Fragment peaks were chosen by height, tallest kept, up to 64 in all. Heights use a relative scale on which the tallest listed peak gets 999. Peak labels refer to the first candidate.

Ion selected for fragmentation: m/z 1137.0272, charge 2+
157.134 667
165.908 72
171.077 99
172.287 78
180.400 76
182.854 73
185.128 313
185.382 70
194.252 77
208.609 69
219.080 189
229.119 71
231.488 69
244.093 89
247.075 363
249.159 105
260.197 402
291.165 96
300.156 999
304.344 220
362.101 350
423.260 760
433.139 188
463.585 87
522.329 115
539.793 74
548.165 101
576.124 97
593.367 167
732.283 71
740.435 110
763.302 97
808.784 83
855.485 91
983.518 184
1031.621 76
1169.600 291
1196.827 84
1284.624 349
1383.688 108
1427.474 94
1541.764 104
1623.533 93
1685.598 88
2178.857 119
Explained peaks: 157.134 -> a2 | 185.128 -> b2 | 219.080 -> internal-DM-CO | 229.119 -> internal-ID | 244.093 -> internal-NE | 247.075 -> internal-DM | 260.197 -> y2 | 300.156 -> b3 | 362.101 -> internal-DMD | 423.260 -> y3 | 433.139 -> internal-DMDA | 522.329 -> y4 | 593.367 -> y5 | 732.283 -> b7 | 740.435 -> y6 | 983.518 -> y8 | 1169.600 -> y9 | 1284.624 -> y10 | 1383.688 -> y11 | 1541.764 -> y13
Assignment: AIDMDADGTVDWNEFAVYLK
Match probability: 0.99
Alternative assignments: none close
Modifications: none | Calculated monoisotopic mass: 2272.0358 Da | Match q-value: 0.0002 | Precursor neutral mass: 2272.040 Da

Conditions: Proteolysis: trypsin. Acquisition instrument: Q Exactive.